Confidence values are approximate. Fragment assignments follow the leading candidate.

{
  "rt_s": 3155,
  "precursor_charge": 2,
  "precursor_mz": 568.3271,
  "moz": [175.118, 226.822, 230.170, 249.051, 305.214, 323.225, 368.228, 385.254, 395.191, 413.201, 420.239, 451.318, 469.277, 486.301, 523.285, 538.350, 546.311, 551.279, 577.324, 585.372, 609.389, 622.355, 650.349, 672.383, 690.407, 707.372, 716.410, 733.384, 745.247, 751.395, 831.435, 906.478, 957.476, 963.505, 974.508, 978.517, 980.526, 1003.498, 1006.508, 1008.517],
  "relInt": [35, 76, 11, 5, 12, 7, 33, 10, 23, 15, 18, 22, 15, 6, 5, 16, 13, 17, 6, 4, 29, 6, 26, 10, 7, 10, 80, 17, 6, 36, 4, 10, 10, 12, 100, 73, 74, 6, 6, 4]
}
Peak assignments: 175.12 is y1 +R, 385.25 is y3 +PI, 486.30 is y4 +T, 585.37 is y5 +V, 716.41 is y6 +M, 420.24 is b1 +(+304.21)-D, 551.28 is b2 +M, 650.35 is b3 +V, 751.40 is b4 +T, 368.23 is y3-NH3, 469.28 is y4-NH3, 733.38 is b4-H2O, 523.29 is a2, 622.36 is a3, 305.21 is cleaved tag
Interpretation: (+304.21)-DMVTPIR
How sure: 95%
Modifications: a TMTpro tag on the N-terminus; Molecular formula: C43[13C]7H87N11[15N]2O14S; Mass error: +0.4 ppm; Share of listed intensity explained: 37%; Backbone bonds with an ion: 5 of 6; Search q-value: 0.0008; Protein's organism: Bdellovibrio bacteriovorus; Order not shown by the fragments: P5-I6

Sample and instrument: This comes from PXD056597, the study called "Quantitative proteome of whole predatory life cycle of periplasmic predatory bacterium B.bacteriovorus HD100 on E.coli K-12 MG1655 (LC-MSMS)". Source organism: Bdellovibrio bacteriovorus HD100. Sample details: strain: HD100 and K-12 MG1655; material: cell pellet; genotype: wild type; medium: Ca/HEPES buffer. The peptides result from digestion with trypsin. The instrument in this experiment was Orbitrap Fusion Lumos.